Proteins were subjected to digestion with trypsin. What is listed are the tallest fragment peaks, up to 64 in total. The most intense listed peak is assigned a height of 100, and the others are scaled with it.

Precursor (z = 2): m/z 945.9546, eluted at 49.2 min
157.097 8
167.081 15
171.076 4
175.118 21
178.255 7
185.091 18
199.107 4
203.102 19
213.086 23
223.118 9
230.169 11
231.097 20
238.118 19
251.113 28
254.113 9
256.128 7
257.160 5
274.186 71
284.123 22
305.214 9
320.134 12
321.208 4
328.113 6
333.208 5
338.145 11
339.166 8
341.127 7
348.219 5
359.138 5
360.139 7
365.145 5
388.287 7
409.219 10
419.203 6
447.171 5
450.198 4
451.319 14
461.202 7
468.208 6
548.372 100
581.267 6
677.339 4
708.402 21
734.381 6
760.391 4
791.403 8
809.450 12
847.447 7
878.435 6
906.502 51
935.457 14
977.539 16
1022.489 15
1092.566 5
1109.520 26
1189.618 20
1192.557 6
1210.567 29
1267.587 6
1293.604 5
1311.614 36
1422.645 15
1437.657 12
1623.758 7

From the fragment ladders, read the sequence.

The precursor ion (m/z 945.9546, charge 2+) has a neutral mass of 1889.895 Da.

From the C-terminus, the y series, with water plus one proton (19.018) as its origin:
y1 451.319: +432.301 = K(+304.21)
y2 548.372: +97.053 = P
y3 708.402: +160.030 = C(+57.02)
y4 809.450: +101.048 = T
y5 906.502: +97.052 = P
y6 977.539: +71.037 = A
y7 1092.566: +115.027 = D
y8 1189.618: +97.052 = P
From the last y ion to the whole peptide (MH+): 701.28 = a gap of unknown composition

b ions in order from the N-terminus, measured from a proton (1.007):
b2 231.097: +230.090 = a gap consistent with E + T, or M + V
b3 360.139: +129.042 = E
b4 447.171: +87.032 = S

Between the cleavages of b 447.171 and y 1189.618, by the precursor mass: 255.12 = a gap of unknown composition

Reading, N- to C-terminus: [gap 230.090]ES[gap 255.12]PDAPTC(+57.02)PK(+304.21) (unresolved stretches are given as masses).

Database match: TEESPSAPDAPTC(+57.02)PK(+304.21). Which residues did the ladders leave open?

The gap of 230.090 is TE, calculated 230.090.
The gap of 255.12 is PSA, calculated 255.122.
The whole peptide comes to 1889.900 Da, against 1889.895 measured.

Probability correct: 99%
Fragment matches:
| m/z | ion |
|---|---|
| 451.319 | y1 |
| 548.372 | y2 |
| 708.402 | y3 |
| 809.450 | y4 |
| 906.502 | y5 |
| 977.539 | y6 |
| 1092.566 | y7 |
| 1189.618 | y8 |
| 231.097 | b2 |
| 360.139 | b3 |
| 447.171 | b4 |
| 213.086 | b2-H2O |
| 203.102 | a2 |
| 238.118 | PSA-H2O internal |
| 256.128 | PSA internal |
| 284.123 | APD internal |
| 341.127 | PTC(+57.02)-H2O internal |
| 359.138 | PTC(+57.02) internal |
| 468.208 | PSAPD internal |
| 305.214 | whole tag |